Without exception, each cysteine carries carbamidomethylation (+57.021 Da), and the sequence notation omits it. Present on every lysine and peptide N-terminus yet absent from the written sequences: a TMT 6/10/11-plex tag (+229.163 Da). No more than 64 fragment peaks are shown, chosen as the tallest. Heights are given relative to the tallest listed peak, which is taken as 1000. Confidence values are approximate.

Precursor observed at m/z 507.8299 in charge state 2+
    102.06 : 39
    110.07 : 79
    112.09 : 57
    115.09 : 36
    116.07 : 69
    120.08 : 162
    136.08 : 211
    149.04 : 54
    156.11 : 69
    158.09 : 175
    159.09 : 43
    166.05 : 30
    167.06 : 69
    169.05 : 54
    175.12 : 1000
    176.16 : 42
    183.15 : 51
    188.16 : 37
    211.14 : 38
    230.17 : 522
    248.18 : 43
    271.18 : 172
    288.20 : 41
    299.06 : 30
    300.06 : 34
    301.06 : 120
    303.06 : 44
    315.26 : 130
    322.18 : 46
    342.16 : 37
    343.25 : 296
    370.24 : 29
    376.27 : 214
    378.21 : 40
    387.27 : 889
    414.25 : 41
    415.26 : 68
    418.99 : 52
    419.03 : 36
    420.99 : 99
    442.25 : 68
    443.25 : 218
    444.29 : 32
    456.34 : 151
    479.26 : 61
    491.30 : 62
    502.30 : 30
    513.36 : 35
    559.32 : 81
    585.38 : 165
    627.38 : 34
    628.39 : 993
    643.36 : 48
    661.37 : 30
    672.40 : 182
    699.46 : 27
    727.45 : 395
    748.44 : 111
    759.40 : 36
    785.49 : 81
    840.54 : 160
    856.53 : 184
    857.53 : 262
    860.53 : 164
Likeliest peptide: LLGDVLR
P(correct): 0.99
Calculated monoisotopic mass: 1013.6436 Da
Protein: TetR/AcrR family transcriptional regulator (DQK91_10740, A0A6P1ZIU5)
Protein positions: 133-139
Residues the ladder does not order: none
Fragment matches:
175.12  y1
288.20  y2
387.27  y3
502.30  y4
559.32  y5
672.40  y6
343.25  b1
456.34  b2
513.36  b3
628.39  b4
727.45  b5
840.54  b6
158.09  y1-NH3
271.18  y2-NH3
370.24  y3-NH3
315.26  a1
699.46  a5
112.09  immonium R-NH3
230.17  whole tag

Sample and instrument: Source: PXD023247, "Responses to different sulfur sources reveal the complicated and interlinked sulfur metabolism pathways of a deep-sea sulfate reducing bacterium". Sample source (organism): Oceanidesulfovibrio marinus. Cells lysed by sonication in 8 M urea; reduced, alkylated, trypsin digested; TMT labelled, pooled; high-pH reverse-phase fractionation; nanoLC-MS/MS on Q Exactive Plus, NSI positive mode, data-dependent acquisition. Experimental condition: run type: fraction series; strain: CS1; material: cells. Digestion was done with trypsin. The measurements used Q Exactive Plus as the mass spectrometer and HCD for fragmentation.